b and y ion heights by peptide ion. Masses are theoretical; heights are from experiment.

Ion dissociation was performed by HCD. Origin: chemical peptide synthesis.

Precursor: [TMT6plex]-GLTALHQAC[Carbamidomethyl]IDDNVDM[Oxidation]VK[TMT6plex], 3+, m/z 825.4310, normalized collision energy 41
287.192	6	b1+
376.276	34	y1+
400.276	12	b2+
411.755	24	b6++
475.344	13	y2+
475.785	34	b7++
501.323	32	b3+
511.303	16	b8++
572.361	93	b4+
591.319	5	b9++
622.380	3	y3+
685.445	100	b5+
705.374	1	b11++
737.406	3	y4+
762.888	2	b12++
822.503	13	b6+
950.562	4	b7+
1021.599	1	b8+

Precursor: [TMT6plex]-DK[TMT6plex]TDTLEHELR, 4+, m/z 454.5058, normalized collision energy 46
175.119	36	y1+
277.656	10	y4++
288.203	28	y2+
345.197	11	b1+
351.731	7	b2++
402.255	6	b3++
417.246	22	y3+
459.768	100	b4++
510.292	13	b5++
554.305	15	y4+
566.834	3	b6++
631.356	2	b7++
683.347	7	y5+
764.406	4	b9++
796.431	2	y6+
918.530	1	b4+

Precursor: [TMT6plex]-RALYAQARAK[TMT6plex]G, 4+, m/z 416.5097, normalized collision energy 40
193.639	50	b1++
229.158	10	b2++
285.700	10	b3++
330.721	4	y4++
366.240	15	y5++
367.232	34	b4++
387.235	13	b8+++
402.750	54	b5++
410.914	4	b9+++
430.269	28	y6++
433.297	50	y2+
465.788	100	y7++
466.779	78	b6++
502.298	48	b7++
504.334	59	y3+
547.319	56	y8++
570.393	6	b3+
603.861	13	y9++
615.867	7	b9++
639.380	13	y10++
733.456	7	b4+
804.493	10	b5+
932.552	4	b6+
1003.589	3	b7+

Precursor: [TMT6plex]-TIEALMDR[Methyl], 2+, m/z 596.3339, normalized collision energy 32
189.135	100	y1+
304.162	3	y2+
331.218	21	b1+
435.202	2	y3+
444.302	10	b2+
548.286	3	y4+
573.345	24	b3+
619.323	20	y5+
644.382	23	b4+
748.366	12	y6+
757.466	27	b5+
861.450	19	y7+
888.506	11	b6+
1003.533	66	b7+

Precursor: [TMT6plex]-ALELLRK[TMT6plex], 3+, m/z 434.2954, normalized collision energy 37
301.207	23	b1+
323.234	3	y3++
376.276	56	y1+
379.776	40	y4++
414.291	38	b2+
444.297	6	y5++
463.305	8	b6++
500.839	14	y6++
532.377	5	y2+
543.334	100	b3+
656.418	44	b4+
769.502	11	b5+

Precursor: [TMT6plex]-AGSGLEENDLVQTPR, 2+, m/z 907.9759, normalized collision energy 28
175.119	10	y1+
272.172	30	y2+
301.207	36	b1+
358.229	11	b2+
373.219	13	y3+
445.261	16	b3+
501.278	14	y4+
502.282	13	b4+
600.346	12	y5+
615.366	15	b5+
713.430	100	y6+
744.409	31	b6+
828.457	8	y7+
873.452	23	b7+
942.500	17	y8+
987.494	6	b8+
1071.543	21	y9+
1102.521	86	b9+
1200.585	13	y10+
1215.605	17	b10+
1313.670	4	y11+
1314.674	28	b11+
1370.691	12	y12+
1442.732	12	b12+
1457.723	6	y13+
1514.745	19	y14+
1543.780	9	b13+

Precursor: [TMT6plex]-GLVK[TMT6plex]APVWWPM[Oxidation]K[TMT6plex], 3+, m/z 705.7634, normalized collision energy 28
310.686	27	y3++
376.276	9	y1+
403.725	9	y4++
464.323	45	b5++
562.384	82	b7++
620.364	82	y3+
655.423	100	b8++
748.463	100	b9++
806.443	18	y4+

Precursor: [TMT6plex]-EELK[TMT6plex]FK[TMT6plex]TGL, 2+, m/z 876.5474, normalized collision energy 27
359.213	23	b1+
488.255	32	b2+
576.381	11	y6++
601.339	19	b3+
632.923	33	y7++
647.429	22	y4+
697.445	63	y8++
731.965	98	b6++
782.489	100	b7++
794.497	43	y5+
811.000	70	b8++
958.597	33	b4+
1105.666	14	b5+
1151.755	15	y6+
1264.839	20	y7+
1393.882	18	y8+

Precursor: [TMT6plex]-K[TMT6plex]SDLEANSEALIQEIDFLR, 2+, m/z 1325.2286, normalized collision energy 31
175.119	25	y1+
288.203	4	y2+
435.271	91	y3+
550.298	13	y4+
587.428	30	b1+
663.382	22	y5+
674.460	13	b2+
752.406	6	b10++
789.487	100	b3+
792.425	7	y6+
808.948	12	b11++
902.571	12	b4+
920.484	21	y7+
929.520	7	b13++
994.041	9	b14++
1031.614	32	b5+
1033.568	14	y8+
1050.583	5	b15++
1102.651	13	b6+
1108.097	13	b16++
1146.652	13	y9+
1181.631	16	b17++
1216.694	15	b7+
1217.689	31	y10+
1238.173	9	b18++
1303.726	10	b8+
1346.731	6	y11+
1432.768	17	b9+
1433.763	13	y12+
1503.806	8	b10+
1547.806	10	y13+
1616.890	11	b11+
1618.844	18	y14+
1729.974	7	b12+
1747.886	5	y15+
1860.970	19	y16+